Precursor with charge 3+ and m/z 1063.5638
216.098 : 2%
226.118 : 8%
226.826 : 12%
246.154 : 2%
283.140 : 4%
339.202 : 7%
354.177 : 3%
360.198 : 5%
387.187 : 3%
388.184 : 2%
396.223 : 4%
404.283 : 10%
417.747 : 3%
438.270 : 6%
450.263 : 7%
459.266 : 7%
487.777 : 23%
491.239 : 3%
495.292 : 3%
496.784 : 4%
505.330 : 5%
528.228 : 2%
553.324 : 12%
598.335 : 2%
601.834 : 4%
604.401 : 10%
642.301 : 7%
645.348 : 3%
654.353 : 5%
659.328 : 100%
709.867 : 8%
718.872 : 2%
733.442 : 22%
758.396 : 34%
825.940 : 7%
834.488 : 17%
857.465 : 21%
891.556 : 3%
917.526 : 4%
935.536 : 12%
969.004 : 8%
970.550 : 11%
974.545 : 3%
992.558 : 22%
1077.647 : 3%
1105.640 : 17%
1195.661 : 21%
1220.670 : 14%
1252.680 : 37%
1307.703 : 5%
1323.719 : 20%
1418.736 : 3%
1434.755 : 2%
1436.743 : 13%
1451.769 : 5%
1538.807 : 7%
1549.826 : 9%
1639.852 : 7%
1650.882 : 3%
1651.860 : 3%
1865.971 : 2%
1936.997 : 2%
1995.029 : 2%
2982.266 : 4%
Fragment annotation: {"246.154": "y2 +AR", "360.198": "y3 +N", "491.239": "y4 +M", "659.328": "y6 +PA", "758.396": "y7 +V", "857.465": "y8 +V", "970.550": "y9 +L", "1195.661": "y11 +PQ", "598.335": "y11^2", "1252.680": "y12 +G", "1323.719": "y13 +A", "1451.769": "y14 +Q", "1538.807": "y15 +S", "1639.852": "y16 +T", "404.283": "b1 +[TMTpro]-V", "505.330": "b2 +T", "604.401": "b3 +V", "733.442": "b4 +E", "834.488": "b5 +T", "935.536": "b6 +T", "992.558": "b7 +G", "1105.640": "b8 +I", "1220.670": "b9 +D", "1307.703": "b10 +S", "1436.743": "b11 +E", "1549.826": "b12 +I", "1650.882": "b13 +T", "1865.971": "b15 +SQ", "1936.997": "b16 +A", "642.301": "y6-NH3", "1434.755": "y14-NH3", "917.526": "b6-H2O", "974.545": "b7-H2O", "1418.736": "b11-H2O", "1077.647": "a8", "216.098": "int. SQ", "226.118": "int. PQ", "283.140": "int. GPQ", "339.202": "int. PQL", "354.177": "int. QAGP", "387.187": "int. TGID", "388.184": "int. TSQA", "396.223": "int. GPQL", "438.270": "int. PQLV"}
First choice: [TMTpro]-VTVETTGIDSEITSQAGPQLVVPAMNAR (prob. 0.99)
Modifications: a TMTpro tag on the N-terminus
Elemental formula: C130[13C]7H231N35[15N]2O47S
Matched intensity: 80%
Cleavages seen: 24 of 27
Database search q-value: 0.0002
Neutral mass: 3187.670 Da
Order not fixed by the main ion series: P18-Q19, P23-A24, A27-R28

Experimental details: Proteolysis was carried out with trypsin. Acquired on Orbitrap Fusion Lumos.